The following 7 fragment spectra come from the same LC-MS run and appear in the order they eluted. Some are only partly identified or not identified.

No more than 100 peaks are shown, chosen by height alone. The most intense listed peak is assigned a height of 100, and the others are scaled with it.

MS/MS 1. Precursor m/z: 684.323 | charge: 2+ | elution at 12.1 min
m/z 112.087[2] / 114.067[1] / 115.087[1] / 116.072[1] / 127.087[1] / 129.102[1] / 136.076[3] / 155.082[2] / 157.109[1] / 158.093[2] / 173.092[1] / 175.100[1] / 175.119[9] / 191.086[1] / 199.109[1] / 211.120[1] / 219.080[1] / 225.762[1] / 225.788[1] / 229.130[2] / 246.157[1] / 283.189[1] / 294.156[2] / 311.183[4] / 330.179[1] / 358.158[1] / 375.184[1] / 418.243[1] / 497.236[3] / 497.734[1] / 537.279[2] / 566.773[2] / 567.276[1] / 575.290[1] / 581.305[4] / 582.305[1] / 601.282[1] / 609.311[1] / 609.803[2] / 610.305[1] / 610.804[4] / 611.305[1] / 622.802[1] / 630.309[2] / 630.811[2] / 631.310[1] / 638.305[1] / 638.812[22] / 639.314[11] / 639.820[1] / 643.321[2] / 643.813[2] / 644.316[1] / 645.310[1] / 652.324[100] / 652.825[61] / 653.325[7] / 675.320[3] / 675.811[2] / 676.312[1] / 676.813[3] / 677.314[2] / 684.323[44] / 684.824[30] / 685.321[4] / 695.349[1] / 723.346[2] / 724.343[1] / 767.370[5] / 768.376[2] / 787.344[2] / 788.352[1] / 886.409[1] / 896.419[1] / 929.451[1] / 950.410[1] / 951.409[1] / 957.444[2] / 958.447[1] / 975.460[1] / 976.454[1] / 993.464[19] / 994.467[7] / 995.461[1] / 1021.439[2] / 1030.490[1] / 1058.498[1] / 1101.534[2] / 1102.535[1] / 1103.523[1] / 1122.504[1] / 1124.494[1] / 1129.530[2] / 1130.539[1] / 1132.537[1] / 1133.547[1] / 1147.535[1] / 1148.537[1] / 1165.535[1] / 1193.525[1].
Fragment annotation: y1 at 175.119, y2 at 246.157, y4 at 418.243, y5 at 581.305, y7 at 767.370, y8 at 896.419, y9 at 993.464, y9 2+ at 497.236, y10 2+ at 575.290, y11 2+ at 610.804, b2 at 219.080, b3 at 375.184, b5 at 601.282, b7 at 787.344, b8 at 950.410, b9 at 1021.439, b10 at 1122.504, b11 at 1193.525, y1-H2O at 157.109, y1-NH3 at 158.093, y2-NH3 at 229.130, y3-NH3 at 330.179, y9-H2O at 975.460, y10-NH3 at 1132.537, y10-NH3 2+ at 566.773, b2-CH4SO at 155.082, b3-CH4SO at 311.183, b3-NH3 at 358.158, b5-CH4SO at 537.279, b7-CH4SO at 723.346, b8-CH4SO at 886.409, b9-CH4SO at 957.444, b10-CH4SO at 1058.498, b11-CH4SO at 1129.530, a2 at 191.086, a11 at 1165.535, p-CH4SO 2+ at 652.324, p-H2O 2+ at 675.320, p-NH3 2+ at 675.811, p 2+ at 684.323, imm. R-NH3 at 112.087, imm. Y at 136.076, y9 2+ iso1 at 497.734, y10-NH3 2+ iso1 at 567.276, y5 iso1 at 582.305, y11 2+ iso1 at 611.305, p-CH4SO 2+ iso1 at 652.825, p-CH4SO 2+ iso2 at 653.325, p-NH3 2+ iso1 at 676.312, p 2+ iso1 at 684.824, p 2+ iso2 at 685.321, b7-CH4SO iso1 at 724.343, y7 iso1 at 768.376, b7 iso1 at 788.352, b8 iso1 at 951.409, b9-CH4SO iso1 at 958.447, y9 iso1 at 994.467, b11-CH4SO iso1 at 1130.539, y10-NH3 iso1 at 1133.547
Putative IDs: {"M[Oxidation]ARPEGEYATAR": "moderate"}

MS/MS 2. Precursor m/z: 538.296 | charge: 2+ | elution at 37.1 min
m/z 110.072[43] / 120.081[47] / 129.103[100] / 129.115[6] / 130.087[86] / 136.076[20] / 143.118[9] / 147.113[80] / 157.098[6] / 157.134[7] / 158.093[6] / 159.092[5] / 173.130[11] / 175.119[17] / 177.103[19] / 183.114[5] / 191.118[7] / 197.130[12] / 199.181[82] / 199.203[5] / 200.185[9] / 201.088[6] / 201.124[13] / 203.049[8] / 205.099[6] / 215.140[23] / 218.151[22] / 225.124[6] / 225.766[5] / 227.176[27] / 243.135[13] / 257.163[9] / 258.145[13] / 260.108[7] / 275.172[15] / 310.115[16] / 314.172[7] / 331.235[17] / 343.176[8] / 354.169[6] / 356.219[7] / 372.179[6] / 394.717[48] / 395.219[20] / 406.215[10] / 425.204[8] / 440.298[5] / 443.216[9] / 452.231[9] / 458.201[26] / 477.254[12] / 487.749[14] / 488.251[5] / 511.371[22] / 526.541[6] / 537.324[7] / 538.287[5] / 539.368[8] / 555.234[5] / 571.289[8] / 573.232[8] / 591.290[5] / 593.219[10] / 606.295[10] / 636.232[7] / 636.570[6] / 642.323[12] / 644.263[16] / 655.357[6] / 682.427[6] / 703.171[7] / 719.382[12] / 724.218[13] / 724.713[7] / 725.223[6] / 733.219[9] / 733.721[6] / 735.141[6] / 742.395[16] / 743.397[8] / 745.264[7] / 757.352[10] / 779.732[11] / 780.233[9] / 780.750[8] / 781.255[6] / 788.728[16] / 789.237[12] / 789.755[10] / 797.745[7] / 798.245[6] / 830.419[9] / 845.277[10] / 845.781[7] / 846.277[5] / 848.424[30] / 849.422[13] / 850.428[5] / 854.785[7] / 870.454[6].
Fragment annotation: y1 at 147.113, y2 at 275.172, y3 at 406.215, y4 at 477.254, y5 at 606.295, y6 at 719.382, y7 at 848.424, b2 at 227.176, b3 at 356.219, y1-H2O at 129.103, y1-NH3 at 130.087, y2-H2O at 257.163, y2-NH3 at 258.145, y7-H2O at 830.419, a2 at 199.181, int LEA at 314.172, int ELE-H2O at 354.169, int ELE at 372.179, int ELEA at 443.216, a2 iso1 at 200.185, y7 iso1 at 849.422, y7 iso2 at 850.428
Putative IDs: {"LIELEAMQK at M+1": "very strong"}
Mods: none
Intensity explained: 39%
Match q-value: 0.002

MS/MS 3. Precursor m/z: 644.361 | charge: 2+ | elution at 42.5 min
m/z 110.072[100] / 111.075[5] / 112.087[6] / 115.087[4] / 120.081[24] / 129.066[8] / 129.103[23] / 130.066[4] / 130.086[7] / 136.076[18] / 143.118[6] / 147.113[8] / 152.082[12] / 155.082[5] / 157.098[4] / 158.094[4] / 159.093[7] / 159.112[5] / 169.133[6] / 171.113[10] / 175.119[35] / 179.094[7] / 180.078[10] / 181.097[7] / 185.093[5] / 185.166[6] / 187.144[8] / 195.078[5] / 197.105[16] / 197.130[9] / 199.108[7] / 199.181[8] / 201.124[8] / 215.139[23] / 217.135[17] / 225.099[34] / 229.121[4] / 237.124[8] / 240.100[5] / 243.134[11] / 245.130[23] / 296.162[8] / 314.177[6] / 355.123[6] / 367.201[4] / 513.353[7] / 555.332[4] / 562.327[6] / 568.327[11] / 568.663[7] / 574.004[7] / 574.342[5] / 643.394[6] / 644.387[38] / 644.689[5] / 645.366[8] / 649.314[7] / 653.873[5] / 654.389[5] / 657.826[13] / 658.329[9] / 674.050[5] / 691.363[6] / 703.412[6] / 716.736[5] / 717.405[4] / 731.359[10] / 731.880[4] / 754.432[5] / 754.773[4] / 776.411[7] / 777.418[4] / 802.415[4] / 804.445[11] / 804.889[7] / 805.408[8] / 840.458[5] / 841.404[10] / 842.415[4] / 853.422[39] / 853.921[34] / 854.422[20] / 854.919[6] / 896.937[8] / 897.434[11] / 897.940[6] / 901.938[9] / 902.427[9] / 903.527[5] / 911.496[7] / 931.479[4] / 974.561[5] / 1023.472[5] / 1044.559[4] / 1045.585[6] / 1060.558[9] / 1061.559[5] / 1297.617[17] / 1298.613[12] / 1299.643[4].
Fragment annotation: y1 at 147.113, y6 at 562.327, y7 at 691.363, y8 at 804.445, y9 at 903.527, y10 at 974.561, y11 at 1045.585, b2 at 243.134, b3 at 314.177, y1-H2O at 129.103, y1-NH3 at 130.086, b3-H2O at 296.162, b4-H2O at 367.201, a2 at 215.139
Putative IDs: {"EIAAVIEAGSLSK": "strong"}
Mods: none
Intensity explained: 13%

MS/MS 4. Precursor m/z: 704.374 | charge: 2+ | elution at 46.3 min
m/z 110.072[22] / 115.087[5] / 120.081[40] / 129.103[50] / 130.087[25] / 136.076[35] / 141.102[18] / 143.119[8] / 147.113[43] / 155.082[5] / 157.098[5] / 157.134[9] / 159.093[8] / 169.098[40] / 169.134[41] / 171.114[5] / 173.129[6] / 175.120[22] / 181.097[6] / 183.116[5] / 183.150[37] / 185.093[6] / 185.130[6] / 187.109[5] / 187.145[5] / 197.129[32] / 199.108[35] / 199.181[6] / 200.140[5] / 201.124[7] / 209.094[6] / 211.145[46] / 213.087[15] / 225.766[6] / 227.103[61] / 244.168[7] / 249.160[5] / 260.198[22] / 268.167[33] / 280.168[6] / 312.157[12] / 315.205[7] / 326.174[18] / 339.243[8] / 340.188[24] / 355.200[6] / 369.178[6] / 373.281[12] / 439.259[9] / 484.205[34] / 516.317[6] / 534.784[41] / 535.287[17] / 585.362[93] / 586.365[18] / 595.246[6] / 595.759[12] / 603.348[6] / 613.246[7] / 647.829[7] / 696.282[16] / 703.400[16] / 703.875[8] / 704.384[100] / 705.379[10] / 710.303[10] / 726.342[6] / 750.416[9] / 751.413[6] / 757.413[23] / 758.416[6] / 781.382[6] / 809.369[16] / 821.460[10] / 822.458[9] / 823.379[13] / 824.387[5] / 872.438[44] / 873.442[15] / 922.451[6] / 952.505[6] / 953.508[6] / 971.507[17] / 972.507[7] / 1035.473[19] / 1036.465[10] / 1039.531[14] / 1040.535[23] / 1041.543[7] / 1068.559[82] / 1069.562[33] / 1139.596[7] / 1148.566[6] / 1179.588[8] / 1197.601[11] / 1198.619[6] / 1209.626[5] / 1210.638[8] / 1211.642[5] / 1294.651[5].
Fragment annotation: y1 at 147.113, y2 at 260.198, y6 at 516.317, y7 at 603.348, y8 at 750.416, y9 at 821.460, y10 at 952.505, y11 at 1039.531, y13 at 1209.626, b2 at 197.129, b3 at 268.167, y1-H2O at 129.103, y1-NH3 at 130.087, b9-H2O at 872.438, a2 at 169.134, int PAVS at 355.200, imm. F at 120.081, y8 iso1 at 751.413, y9 iso1 at 822.458, b9-H2O iso1 at 873.442, y10 iso1 at 953.508, y11 iso1 at 1040.535, y11 iso2 at 1041.543, y13 iso1 at 1210.638, y13 iso2 at 1211.642
Putative IDs: {"VPAVSMAFSGGAALK at M+2": "strong"}
Mods: none
Intensity explained: 27%
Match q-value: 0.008

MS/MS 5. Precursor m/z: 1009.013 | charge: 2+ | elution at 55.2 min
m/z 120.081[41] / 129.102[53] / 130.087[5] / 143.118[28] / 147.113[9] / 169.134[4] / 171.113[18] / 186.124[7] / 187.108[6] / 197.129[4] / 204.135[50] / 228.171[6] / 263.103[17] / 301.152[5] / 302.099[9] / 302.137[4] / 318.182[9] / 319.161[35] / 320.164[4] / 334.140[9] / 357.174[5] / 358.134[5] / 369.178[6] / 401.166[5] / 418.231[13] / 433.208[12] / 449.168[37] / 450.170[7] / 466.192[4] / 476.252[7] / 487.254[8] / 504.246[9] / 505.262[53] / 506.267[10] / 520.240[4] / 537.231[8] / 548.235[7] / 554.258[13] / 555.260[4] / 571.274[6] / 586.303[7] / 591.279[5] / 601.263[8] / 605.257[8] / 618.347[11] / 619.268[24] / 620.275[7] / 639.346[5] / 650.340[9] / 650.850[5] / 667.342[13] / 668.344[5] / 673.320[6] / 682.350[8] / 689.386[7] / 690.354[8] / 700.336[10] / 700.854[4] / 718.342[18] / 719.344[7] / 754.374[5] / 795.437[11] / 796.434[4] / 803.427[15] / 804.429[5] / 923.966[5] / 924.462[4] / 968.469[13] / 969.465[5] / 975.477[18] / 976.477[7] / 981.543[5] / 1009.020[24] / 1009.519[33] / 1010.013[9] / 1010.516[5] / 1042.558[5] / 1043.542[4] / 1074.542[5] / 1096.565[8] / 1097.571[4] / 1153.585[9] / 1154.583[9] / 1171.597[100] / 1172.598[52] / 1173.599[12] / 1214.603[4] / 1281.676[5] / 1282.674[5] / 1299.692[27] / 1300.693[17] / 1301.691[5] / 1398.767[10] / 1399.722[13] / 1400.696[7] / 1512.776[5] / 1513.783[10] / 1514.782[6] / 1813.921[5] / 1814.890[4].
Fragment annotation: y1 at 147.113, y2 at 204.135, y3 at 319.161, y4 at 418.231, y5 at 505.262, y6 at 618.347, y7 at 689.386, y8 at 803.427, y10 at 975.477, y11 at 1074.542, y12 at 1171.597, y12 2+ at 586.303, y13 at 1299.692, y14 at 1398.767, y15 at 1513.783, y18 2+ at 923.966, b2 at 171.113, b3 at 318.182, b4 at 433.208, b5 at 504.246, b6 at 619.268, b7 at 718.342, b10 at 1042.558, b12 at 1214.603, b15 at 1512.776, y1-H2O at 129.102, y1-NH3 at 130.087, y2-H2O at 186.124, y2-NH3 at 187.108, y3-H2O at 301.152, y3-NH3 at 302.137, y5-H2O at 487.254, y12-H2O at 1153.585, y13-H2O at 1281.676, y13-NH3 at 1282.674, b6-H2O at 601.263, a2 at 143.118, a5 at 476.252, a6 at 591.279, p 2+ at 1009.020, int PV-CO at 169.134, int PV at 197.129, int VK at 228.171, int FD at 263.103, int DAD at 302.099, int FDA at 334.140, int GDNA at 358.134, int PVGD at 369.178, int DADV at 401.166, int FDAD at 449.168, int PVGDNA at 554.258, imm. F at 120.081, y3 iso1 at 320.164, int FDAD iso1 at 450.170, y5 iso1 at 506.267, int PVGDNA iso1 at 555.260, b6 iso1 at 620.275, b7 iso1 at 719.344, y8 iso1 at 804.429, y18 2+ iso1 at 924.462, y10 iso1 at 976.477, p 2+ iso1 at 1009.519, p 2+ iso2 at 1010.013, p 2+ iso3 at 1010.516, y12-H2O iso1 at 1154.583, y12 iso1 at 1172.598, y12 iso2 at 1173.599, y13 iso1 at 1300.693, y13 iso2 at 1301.691, y15 iso1 at 1514.782
Putative IDs: {"GIFDADVKPVGDNAISVDGK": "very strong"}
Mods: none
Intensity explained: 83%
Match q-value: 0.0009

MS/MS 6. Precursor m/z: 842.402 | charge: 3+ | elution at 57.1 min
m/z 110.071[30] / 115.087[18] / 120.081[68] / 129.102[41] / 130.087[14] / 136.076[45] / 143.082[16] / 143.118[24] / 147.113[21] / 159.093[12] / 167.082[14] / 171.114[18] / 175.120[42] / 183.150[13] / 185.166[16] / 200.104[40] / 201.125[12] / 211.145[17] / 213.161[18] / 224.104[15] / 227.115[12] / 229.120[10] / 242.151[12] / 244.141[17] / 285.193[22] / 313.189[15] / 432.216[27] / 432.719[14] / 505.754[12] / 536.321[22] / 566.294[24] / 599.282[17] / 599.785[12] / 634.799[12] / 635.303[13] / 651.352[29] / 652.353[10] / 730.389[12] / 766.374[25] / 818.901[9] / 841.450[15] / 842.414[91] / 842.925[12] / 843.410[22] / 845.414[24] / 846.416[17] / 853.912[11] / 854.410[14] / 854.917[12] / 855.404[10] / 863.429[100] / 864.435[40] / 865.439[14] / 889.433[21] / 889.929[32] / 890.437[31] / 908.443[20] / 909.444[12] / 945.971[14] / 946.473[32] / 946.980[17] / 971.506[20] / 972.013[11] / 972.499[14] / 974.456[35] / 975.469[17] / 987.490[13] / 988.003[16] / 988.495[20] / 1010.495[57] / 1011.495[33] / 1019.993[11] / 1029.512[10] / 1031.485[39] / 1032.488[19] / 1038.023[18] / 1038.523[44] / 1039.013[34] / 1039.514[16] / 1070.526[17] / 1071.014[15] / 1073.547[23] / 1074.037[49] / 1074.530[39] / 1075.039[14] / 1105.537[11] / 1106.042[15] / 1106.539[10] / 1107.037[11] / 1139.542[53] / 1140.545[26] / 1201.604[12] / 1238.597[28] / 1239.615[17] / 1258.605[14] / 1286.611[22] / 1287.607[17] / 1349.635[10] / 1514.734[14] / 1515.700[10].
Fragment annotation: y1 at 175.120, y4 at 536.321, y5 at 651.352, y6 at 766.374, y7 at 863.429, y7 2+ at 432.216, y8 at 1010.495, y8 2+ at 505.754, y9 at 1139.542, y10 at 1238.597, b2 at 244.141, b6 at 730.389, b7 at 845.414, b8 at 974.456, b9 at 1031.485, b12 at 1286.611, b14 at 1514.734, b2-NH3 at 227.115, b11-H2O 2+ at 599.282, b12-H2O 2+ at 634.799, b12-NH3 2+ at 635.303, a12 at 1258.605, int AV-CO at 143.118, int AV at 171.114, int PL-CO at 183.150, int VE-CO at 201.125, int PL at 211.145, int VE at 229.120, imm. F at 120.081, y7 2+ iso1 at 432.719, b11-H2O 2+ iso1 at 599.785, y5 iso1 at 652.353, b7 iso1 at 846.416, y7 iso1 at 864.435, y7 iso2 at 865.439, y8 iso1 at 1011.495, b9 iso1 at 1032.488, y9 iso1 at 1140.545, b12 iso1 at 1287.607
Putative IDs: {"SRPLFEDEGPSAVEFPDDFTIR at M+1": "very strong"}
Mods: none
Intensity explained: 44%
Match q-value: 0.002

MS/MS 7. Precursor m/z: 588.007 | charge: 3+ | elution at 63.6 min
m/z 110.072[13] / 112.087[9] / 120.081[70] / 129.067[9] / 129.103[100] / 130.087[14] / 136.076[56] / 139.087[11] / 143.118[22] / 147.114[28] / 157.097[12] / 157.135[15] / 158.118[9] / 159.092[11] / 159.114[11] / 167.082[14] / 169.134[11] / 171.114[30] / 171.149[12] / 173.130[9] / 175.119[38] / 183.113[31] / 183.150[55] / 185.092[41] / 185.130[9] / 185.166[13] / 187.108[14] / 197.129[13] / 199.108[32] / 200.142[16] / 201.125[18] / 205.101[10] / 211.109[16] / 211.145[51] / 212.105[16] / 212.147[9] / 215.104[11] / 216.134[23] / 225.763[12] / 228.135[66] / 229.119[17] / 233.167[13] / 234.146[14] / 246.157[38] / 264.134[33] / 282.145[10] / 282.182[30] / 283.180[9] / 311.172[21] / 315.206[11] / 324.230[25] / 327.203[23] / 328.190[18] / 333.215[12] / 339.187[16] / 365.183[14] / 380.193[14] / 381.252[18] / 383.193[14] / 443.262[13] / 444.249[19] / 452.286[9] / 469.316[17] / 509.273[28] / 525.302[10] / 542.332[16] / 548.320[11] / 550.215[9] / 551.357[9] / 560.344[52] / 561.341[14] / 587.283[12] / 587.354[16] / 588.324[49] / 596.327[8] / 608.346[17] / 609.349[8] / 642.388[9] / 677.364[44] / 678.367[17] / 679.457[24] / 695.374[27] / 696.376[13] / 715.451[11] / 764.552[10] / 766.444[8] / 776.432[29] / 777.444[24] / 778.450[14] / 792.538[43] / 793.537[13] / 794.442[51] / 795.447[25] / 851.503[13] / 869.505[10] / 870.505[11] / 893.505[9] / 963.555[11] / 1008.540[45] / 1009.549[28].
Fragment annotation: nothing assigned
Putative IDs: no peptide assigned

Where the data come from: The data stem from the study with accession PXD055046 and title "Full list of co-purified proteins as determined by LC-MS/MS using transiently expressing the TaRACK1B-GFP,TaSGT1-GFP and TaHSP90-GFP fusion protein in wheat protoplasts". The sample was sourced from Triticum aestivum. GFP-tagged wheat proteins TaRACK1B, TaSGT1 and TaHSP90 were transiently expressed in wheat protoplasts and immunoprecipitated to identify their co-purifying interacting proteins by LC-MS/MS. Each run holds the pull-down of one bait protein. Sample details: material: protoplasts; genotype: transient expression of TaSGT1-GFP; treatment: bait TaSGT1-GFP; time: 16 h after transfection; extract: immunoprecipitation eluate. Proteins were proteolysed with trypsin. The method of fragmentation was HCD.